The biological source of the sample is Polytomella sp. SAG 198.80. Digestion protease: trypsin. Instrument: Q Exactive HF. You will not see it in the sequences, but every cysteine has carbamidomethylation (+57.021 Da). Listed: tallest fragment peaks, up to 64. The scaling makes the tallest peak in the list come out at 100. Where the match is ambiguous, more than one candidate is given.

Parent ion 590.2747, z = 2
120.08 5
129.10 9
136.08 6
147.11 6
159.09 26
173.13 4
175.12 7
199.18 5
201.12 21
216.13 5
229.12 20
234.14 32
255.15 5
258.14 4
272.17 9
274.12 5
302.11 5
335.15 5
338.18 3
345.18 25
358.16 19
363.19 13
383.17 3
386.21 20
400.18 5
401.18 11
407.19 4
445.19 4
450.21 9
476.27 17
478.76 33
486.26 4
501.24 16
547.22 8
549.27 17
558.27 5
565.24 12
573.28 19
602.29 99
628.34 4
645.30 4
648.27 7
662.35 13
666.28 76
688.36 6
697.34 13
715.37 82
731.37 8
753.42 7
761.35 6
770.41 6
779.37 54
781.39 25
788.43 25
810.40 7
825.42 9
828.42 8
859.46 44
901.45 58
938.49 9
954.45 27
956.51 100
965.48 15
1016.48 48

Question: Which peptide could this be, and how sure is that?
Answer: VDWLTDQM(ox)R
P(correct): 0.99
Other contenders: none

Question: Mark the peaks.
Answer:
159.09	imm(W)
175.12	y1+
274.12	y4-H2O++
383.17	b3-H2O+
386.21	y3-CH4SO+
401.18	b3+
450.21	y3+
501.24	y4-CH4SO+
547.22	y4-H2O+
565.24	y4+
602.29	y5-CH4SO+
648.27	y5-H2O+
666.28	y5+
715.37	y6-CH4SO+
761.35	y6-H2O+
779.37	y6+
901.45	y7-CH4SO+
1016.48	y8-CH4SO+

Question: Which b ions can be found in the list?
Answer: b3.